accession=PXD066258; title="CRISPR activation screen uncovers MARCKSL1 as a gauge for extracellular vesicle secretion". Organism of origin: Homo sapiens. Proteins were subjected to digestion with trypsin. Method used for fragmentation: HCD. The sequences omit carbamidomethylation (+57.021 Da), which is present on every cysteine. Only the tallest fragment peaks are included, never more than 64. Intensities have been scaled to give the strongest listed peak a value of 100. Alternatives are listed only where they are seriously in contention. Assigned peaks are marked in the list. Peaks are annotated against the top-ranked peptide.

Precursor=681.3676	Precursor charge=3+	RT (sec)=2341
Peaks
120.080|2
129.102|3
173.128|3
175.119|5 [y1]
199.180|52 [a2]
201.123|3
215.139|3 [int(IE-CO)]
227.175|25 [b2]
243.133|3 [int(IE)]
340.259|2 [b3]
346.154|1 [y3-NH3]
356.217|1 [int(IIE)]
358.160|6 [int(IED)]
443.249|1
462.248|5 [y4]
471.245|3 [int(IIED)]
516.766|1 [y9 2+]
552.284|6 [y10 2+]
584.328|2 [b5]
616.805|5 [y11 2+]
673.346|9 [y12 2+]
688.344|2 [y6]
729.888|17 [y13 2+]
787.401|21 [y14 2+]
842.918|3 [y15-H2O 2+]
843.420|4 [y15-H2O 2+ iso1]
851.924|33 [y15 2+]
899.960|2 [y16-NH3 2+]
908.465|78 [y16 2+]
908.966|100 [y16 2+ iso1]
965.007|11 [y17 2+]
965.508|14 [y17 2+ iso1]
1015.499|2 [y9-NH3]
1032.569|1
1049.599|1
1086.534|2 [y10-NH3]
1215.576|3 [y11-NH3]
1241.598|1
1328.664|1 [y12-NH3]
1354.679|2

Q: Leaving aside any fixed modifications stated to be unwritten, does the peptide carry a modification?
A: No, nothing to report.

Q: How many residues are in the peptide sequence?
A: Residues: 18.

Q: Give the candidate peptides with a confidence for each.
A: IIIEDLLEATRSPEVGMR
Confidence: secure

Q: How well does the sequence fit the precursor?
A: Compared with the calculated m/z (681.3699), the error amounts to -3.3 ppm.

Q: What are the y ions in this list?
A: y1, y4, y6, y9, y10, y11, y12, y13, y14, y15, y16 and y17.

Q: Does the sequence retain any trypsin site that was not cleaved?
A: The missed-cleavage count is 1, with no cut after R11.

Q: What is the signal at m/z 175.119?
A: It is y1 at m/z 175.119: the last residue (R), charge 1+.